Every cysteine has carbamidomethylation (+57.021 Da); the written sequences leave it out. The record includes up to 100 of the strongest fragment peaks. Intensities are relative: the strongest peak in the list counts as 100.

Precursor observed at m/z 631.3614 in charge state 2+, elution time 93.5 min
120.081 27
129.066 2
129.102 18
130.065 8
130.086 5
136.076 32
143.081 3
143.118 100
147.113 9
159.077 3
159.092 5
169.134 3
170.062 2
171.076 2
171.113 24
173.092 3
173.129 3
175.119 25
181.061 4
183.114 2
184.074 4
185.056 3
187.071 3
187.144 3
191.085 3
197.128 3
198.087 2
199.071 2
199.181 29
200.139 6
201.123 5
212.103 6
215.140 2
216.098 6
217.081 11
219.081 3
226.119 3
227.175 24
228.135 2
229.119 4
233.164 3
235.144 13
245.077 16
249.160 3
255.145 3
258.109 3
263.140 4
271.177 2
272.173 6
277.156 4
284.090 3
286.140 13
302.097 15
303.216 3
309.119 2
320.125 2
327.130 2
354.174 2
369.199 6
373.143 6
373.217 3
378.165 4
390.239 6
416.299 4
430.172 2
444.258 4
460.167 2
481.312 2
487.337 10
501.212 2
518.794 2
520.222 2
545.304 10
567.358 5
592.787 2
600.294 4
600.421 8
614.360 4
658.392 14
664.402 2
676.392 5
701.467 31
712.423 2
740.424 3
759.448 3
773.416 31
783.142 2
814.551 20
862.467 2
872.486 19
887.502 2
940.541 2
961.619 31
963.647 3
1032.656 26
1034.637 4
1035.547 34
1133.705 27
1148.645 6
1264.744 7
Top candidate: ILYVDLTATPR (prob. 0.99)
Modified residues: none
Chemical formula: C58H96N14O17
Theoretical neutral mass: 1260.7078 Da
Error: +0.4 ppm
Backbone bonds with an ion: 9 of 10
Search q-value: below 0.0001
Measured neutral mass: 1260.708 Da
Residues the ladder does not order: none
Labelled peaks:
- Y immonium, 136.076
- y1, 175.119
- a2, 199.181
- b2, 227.175
- y2-NH3, 255.145
- y2, 272.173
- y3, 373.217
- internal YVD, 378.165
- b3, 390.239
- y4, 444.258
- y5, 545.304
- y6, 658.392
- y7, 773.416
- y8, 872.486
- y9, 1035.547
Probably co-isolated: GIDEGASMTAFITLALKR [z=3] - b2 171.113, b3 286.140, y2 303.216, y3 416.299, y4 487.337, y5 600.421, y6 701.467, y7 814.551, y8 961.619, y9 1032.656, y10 1133.705, y11 1264.744

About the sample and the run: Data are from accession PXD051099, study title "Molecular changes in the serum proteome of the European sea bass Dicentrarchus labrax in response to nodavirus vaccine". The material is from Dicentrarchus labrax. Sample conditions: material: blood serum. Proteins were proteolysed with trypsin. Instrument | Orbitrap Exploris 480.